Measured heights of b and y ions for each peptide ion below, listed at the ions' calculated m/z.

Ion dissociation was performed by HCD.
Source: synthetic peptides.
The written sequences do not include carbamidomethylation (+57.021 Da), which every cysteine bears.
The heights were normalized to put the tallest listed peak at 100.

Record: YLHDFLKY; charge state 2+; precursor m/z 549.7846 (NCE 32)
"676.309","100.00" b5
"411.711","96.00" y6 2+
"789.393","73.00" b6
"822.414","72.02" y6
"182.081","68.02" y1
"310.176","58.98" y2
"529.241","58.98" b4
"414.214","58.01" b3
"685.356","32.01" y5
"468.253","28.00" y7 2+
"935.499","18.99" y7
"570.329","16.00" y4
"277.155","15.00" b2
"423.260","7.00" y3
"459.248","7.00" b7 2+
"917.488","7.00" b7

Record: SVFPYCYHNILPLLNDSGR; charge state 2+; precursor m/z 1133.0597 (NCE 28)
"966.475","100.00" y16 2+
"871.463","85.99" y8
"984.547","39.99" y9
"1040.010","37.01" y17 2+
"319.172","25.00" y3
"1211.674","23.00" y11
"1394.656","23.00" b11
"1348.733","17.00" y12
"1281.572","16.00" b10
"1097.631","14.00" y10
"548.242","11.00" y5
"1054.445","11.00" b8
"1168.488","10.00" b9
"661.326","9.00" y6
"836.417","9.00" y14 2+
"187.108","8.00" b2
"917.386","6.00" b7
"1511.797","6.00" y13
"434.199","5.00" y4
"334.176","4.00" b3
"754.323","4.00" b6
"175.119","3.00" y1
"431.229","3.00" b4
"774.410","3.00" y7
"232.140","2.00" y2
"594.292","2.00" b5
"674.870","2.00" y12 2+
"917.949","2.00" y15 2+
"1671.827","1.00" y14

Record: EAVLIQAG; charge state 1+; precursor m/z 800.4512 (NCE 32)
"300.155","100.00" b3
"413.239","62.99" b4
"201.087","28.00" b2
"275.135","14.00" y3
"526.324","12.00" b5
"388.219","4.00" y4
"654.382","4.00" b6
"725.419","4.00" b7

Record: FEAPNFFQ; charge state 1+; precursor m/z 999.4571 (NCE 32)
"652.309","100.00" y5
"277.118","40.99" b2
"706.320","35.01" b6
"294.145","33.01" y2
"147.076","30.00" y1
"348.155","28.00" b3
"723.346","27.00" y6
"441.213","17.00" y3
"559.251","11.00" b5
"853.388","11.00" b7
"555.256","6.00" y4

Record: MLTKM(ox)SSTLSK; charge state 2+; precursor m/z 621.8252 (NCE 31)
"622.341","100.00" y6
"234.145","42.99" y2
"499.763","40.99" y9 2+
"998.519","33.01" y9
"245.132","30.00" b2
"769.376","30.00" y7
"556.305","20.00" y10 2+
"147.113","18.01" y1
"897.471","17.00" y8
"346.180","11.00" b3
"449.239","11.00" y8 2+
"347.229","7.00" y3
"535.309","6.00" y5
"896.422","6.00" b8
"448.277","4.00" y4
"1111.603","4.00" y10
"1009.506","3.00" b9
"1096.538","3.00" b10
"708.342","2.00" b6